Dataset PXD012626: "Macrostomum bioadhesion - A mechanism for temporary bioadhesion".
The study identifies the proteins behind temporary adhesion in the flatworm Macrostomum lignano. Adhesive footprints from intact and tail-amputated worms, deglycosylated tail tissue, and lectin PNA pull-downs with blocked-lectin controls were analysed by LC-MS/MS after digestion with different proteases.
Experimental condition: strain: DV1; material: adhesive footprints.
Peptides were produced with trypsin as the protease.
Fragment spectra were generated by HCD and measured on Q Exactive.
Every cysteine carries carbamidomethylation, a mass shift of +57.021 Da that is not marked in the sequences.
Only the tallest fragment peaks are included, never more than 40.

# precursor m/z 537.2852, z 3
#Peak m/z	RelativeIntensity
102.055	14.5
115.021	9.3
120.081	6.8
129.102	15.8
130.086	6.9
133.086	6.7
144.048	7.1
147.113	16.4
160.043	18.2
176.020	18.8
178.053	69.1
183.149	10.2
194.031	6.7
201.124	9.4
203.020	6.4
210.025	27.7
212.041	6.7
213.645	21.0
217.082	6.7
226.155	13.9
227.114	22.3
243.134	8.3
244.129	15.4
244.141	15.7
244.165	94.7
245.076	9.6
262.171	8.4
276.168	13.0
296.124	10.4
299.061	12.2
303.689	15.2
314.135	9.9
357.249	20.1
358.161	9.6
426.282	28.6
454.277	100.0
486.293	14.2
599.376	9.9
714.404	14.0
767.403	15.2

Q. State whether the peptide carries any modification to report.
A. Nope.

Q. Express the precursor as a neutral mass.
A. In daltons, 1608.834, from (m/z − 1.00728) × 3.

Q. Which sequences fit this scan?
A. {"SRPLPTDEDIELPK": "99%"}

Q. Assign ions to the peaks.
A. 454.28 -> b4 | 244.17 -> y2 | 426.28 -> a4 | 227.11 -> b2-NH3 | 357.25 -> y3 | 147.11 -> y1 | 129.10 -> y1-H2O | 244.14 -> b2 | 767.40 -> b7 | 102.06 -> imm(E) | 486.29 -> y4 | 714.40 -> y6 | 226.16 -> y2-H2O | 276.17 -> b5²⁺ | 296.12 -> internal PTD-H2O | 314.14 -> internal PTD | 599.38 -> y5 | 245.08 -> internal DE | 358.16 -> internal EDI | 243.13 -> internal IE | 130.09 -> y1-NH3 | 217.08 -> internal TD

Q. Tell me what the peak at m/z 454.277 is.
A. The peak at m/z 454.277 is the ion b4, which here means the first 4 residues (SRPL), charge 1+.

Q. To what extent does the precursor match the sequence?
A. By calculation the m/z is 537.2859, which means an error of -1.3 ppm.

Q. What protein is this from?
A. VWFD domain-containing protein (BOX15_Mlig026350g1, A0A267GUZ7), residues 5484 to 5497.

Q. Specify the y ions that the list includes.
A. y1, y2, y3, y4, y5 and y6.